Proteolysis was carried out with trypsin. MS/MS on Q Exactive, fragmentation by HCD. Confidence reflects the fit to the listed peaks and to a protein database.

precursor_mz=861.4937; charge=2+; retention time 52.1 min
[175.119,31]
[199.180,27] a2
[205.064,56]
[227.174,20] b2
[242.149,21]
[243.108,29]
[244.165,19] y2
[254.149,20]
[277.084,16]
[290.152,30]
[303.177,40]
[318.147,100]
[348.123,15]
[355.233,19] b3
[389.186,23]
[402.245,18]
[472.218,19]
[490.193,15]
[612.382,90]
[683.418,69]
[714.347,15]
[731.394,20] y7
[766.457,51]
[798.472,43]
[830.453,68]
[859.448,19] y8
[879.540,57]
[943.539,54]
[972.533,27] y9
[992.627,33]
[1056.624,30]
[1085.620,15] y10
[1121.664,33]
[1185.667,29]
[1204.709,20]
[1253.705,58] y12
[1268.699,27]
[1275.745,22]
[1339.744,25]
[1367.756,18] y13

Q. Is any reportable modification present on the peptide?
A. No reportable modification.

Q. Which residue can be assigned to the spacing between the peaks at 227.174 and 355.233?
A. The observed gap, 128.059, agrees with the residue mass of glutamine (Q), 128.059.

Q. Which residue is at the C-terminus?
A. K (lysine).

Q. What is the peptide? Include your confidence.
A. ILQNPALLQSLTDAPK
Certainty: near certain
Other contenders: none close

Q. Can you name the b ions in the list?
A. b2 and b3.